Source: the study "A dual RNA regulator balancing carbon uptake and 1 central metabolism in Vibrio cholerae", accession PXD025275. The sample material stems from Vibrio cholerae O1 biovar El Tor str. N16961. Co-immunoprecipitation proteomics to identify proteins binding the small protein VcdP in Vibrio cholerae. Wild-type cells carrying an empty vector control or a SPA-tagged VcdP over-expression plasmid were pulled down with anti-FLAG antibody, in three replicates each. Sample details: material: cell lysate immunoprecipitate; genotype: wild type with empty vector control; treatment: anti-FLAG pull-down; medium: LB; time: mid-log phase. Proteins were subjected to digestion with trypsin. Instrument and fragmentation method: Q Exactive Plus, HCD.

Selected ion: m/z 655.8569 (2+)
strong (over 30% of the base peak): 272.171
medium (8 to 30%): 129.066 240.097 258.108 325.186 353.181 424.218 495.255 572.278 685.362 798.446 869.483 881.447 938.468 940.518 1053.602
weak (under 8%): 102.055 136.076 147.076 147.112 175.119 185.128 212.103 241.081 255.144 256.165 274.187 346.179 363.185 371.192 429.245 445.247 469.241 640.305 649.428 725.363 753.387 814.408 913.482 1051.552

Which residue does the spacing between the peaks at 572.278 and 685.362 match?
Taking the difference yields 113.084, in agreement with leucine or isoleucine (L/I), residue mass 113.084.

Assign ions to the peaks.
- 175.119: y1 +R
- 272.171: y2 +P
- 572.278: y5 +NAD
- 685.362: y6 +L
- 798.446: y7 +L
- 869.483: y8 +A
- 940.518: y9 +A
- 1053.602: y10 +I
- 258.108: b2 +EQ
- 371.192: b3 +I
- 255.144: y2-17
- 240.097: b2-18
- 241.081: b2-17
- 353.181: b3-18
- 424.218: b4-18
- 495.255: b5-18
- 102.055: a1
- 185.128: int IA
- 256.165: int IAA

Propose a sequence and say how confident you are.
- EQIAALLNADPR	0.99

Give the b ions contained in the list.
b2 and b3.

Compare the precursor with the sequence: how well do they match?
The deviation from the calculated m/z of 655.8568 is +0.2 ppm.

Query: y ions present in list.
y1, y2, y5, y6, y7, y8, y9 and y10.

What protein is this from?
Cysteine desulfurase IscS (iscS, Q9KTY2), residues 56 to 67.